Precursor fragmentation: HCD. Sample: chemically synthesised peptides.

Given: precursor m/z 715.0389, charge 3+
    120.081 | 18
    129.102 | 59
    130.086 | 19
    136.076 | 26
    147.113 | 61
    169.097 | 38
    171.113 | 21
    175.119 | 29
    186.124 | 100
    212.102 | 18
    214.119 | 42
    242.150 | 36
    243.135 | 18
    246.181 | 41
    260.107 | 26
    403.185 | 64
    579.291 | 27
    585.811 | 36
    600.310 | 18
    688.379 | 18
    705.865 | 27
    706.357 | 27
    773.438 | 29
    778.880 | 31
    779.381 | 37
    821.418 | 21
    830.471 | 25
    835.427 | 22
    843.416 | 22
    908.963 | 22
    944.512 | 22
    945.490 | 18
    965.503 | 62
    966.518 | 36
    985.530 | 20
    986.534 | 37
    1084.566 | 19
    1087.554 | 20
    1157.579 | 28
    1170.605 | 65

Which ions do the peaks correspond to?
147.113 [y1] | 246.181 [y2] | 830.471 [y7] | 945.490 [y8] | 1157.579 [y10] | 579.291 [y10^2] | 908.963 [y15^2] | 965.503 [y16^2] | 214.119 [b2] | 986.534 [b8] | 778.880 [b13^2] | 835.427 [b14^2] | 129.102 [y1-18] | 130.086 [y1-17] | 186.124 [a2] | 136.076 [Imm-Y] | 779.381 [b13^2 isotope]

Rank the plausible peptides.
NVIDRKPYPDDENLVEVK - confident